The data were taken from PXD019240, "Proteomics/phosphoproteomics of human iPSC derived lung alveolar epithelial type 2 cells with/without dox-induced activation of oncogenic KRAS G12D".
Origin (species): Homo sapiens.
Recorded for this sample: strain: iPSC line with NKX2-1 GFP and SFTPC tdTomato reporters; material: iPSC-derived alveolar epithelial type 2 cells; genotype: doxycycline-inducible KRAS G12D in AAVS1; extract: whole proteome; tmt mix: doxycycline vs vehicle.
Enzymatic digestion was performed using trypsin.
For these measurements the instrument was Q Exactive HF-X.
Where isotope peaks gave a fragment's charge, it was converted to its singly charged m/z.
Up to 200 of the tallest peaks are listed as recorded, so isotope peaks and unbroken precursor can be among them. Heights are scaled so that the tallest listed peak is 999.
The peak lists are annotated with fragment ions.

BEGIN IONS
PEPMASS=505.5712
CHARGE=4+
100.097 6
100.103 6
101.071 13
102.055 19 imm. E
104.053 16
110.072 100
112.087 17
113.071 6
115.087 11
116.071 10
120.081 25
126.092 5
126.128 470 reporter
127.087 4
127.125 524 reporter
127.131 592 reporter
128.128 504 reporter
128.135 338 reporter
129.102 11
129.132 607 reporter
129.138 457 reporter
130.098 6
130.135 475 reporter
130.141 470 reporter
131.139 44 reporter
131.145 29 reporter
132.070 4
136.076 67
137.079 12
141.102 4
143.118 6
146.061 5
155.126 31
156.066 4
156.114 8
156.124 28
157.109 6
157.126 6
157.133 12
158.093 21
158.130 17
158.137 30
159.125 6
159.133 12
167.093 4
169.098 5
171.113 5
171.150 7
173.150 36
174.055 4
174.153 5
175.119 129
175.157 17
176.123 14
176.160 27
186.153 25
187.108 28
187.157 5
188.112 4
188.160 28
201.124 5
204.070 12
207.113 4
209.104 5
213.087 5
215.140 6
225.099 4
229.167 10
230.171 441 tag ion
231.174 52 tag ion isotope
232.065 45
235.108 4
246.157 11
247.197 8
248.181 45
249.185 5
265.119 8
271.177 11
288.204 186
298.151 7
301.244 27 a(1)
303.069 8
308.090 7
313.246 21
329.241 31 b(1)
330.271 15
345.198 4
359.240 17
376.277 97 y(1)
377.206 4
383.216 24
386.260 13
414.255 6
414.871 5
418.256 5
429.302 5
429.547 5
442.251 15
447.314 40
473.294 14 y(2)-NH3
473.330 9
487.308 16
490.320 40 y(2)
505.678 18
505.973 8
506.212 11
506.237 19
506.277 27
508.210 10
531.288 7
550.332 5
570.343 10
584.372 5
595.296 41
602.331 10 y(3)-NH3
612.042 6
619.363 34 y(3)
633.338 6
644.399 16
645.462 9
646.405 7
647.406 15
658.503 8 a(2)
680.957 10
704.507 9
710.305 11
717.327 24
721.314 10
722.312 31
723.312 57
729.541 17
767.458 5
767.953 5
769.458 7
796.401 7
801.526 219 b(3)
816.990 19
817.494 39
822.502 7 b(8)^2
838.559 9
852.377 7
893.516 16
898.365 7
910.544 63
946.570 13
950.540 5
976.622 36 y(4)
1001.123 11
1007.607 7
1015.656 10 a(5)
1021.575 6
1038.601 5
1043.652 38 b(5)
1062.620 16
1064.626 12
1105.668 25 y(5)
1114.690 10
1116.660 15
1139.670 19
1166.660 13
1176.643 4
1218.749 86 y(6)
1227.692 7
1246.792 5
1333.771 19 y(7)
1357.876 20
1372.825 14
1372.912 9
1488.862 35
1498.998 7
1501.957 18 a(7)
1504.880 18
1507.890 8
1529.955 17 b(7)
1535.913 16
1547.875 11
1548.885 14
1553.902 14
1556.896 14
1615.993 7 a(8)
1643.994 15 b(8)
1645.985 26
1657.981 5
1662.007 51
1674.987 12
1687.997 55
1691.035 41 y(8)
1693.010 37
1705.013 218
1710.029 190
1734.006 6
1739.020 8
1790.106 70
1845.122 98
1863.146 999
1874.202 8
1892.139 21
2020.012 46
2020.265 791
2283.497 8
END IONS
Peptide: [+229.1629]-VK[+229.1629]DIEK[+229.1629]ENK[+229.1629] - 0.90
PTMs: a TMT 6/10/11-plex tag on the N-terminus, a TMT 6/10/11-plex tag on K2, a TMT 6/10/11-plex tag on K6 and a TMT 6/10/11-plex tag on K9 | Calculated mass: 2018.2547 Da | Matched intensity: 54% | Protein: Girdin (CCDC88A, Q3V6T2) | Position in protein: 582-590 | Taxon: Homo sapiens